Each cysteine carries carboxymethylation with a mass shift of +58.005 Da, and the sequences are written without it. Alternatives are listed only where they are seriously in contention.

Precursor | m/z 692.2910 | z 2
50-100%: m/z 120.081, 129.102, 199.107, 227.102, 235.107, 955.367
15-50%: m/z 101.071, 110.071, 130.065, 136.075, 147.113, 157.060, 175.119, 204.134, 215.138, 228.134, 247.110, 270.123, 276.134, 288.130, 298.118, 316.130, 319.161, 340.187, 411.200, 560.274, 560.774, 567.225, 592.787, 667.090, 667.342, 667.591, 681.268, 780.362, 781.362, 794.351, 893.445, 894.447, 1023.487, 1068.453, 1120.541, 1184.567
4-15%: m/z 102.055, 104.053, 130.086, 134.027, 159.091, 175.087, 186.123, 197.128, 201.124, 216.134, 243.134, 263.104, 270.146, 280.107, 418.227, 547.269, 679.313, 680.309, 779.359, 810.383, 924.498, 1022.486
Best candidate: EWLCLNCQMK - 99%
Formula: C58H90N14O19S3
Theoretical neutral mass: 1382.5669 Da
Precursor mass error: +0.4 ppm
Explained intensity: 26%
Cleavages seen: 6 of 9
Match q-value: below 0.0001
From protein: Protein piccolo (PCLO, F7GR19)
Neutral mass: 1382.567 Da
Residues whose order the peaks leave open: E1-W2, C7-M9
Annotation: 147.113 (y1 +K); 567.225 (y4 +CQM); 681.268 (y5 +N); 794.351 (y6 +L); 955.367 (y7 +C); 1068.453 (y8 +L); 316.130 (b2 +EW); 129.102 (y1-H2O); 130.086 (y1-NH3); 298.118 (b2-H2O); 411.200 (b3-H2O); 102.055 (a1); 288.130 (a2); 101.071 (imm. Q); 104.053 (imm. M); 159.091 (imm. W)
Looks chimeric with: DFPELTMEVDGK (2+), giving 204.134 (y2); 263.104 (b2); 319.161 (y3); 418.227 (y4); 547.269 (y5); 779.359 (y7)

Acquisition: Species in the dataset: Callithrix jacchus and Mus musculus. The sample: health: normal; time: adult; extract: postsynaptic density fraction. Proteolysis: trypsin. Instrument used: Q Exactive HF-X. Fragmentation used: HCD.